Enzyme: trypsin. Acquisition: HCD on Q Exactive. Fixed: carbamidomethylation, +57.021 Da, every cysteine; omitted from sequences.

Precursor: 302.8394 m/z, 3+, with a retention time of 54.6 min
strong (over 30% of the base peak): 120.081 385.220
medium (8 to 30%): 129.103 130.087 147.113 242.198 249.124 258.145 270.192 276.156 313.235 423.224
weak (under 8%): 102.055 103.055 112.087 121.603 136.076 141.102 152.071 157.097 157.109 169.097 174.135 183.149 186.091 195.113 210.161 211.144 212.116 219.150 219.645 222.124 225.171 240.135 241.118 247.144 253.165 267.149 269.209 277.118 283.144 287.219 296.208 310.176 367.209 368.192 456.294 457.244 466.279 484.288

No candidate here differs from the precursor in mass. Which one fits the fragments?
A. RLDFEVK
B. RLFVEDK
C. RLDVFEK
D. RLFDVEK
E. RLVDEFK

Choose C, RLDVFEK.

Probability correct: 0.99
Annotation:
102.055 → immonium E
112.087 → immonium R-NH3
120.081 → immonium F
129.103 → y_1-H2O
130.087 → y_1-NH3
147.113 → y_1
212.116 → y_3²⁺
219.150 → internal VF-CO
242.198 → a_2
247.144 → internal VF
249.124 → internal FE-CO
253.165 → b_2-NH3
258.145 → y_2-H2O
270.192 → b_2
276.156 → y_2
277.118 → internal FE
367.209 → b_3-H2O
368.192 → b_3-NH3
385.220 → b_3
423.224 → y_3
456.294 → a_4
466.279 → b_4-H2O
484.288 → b_4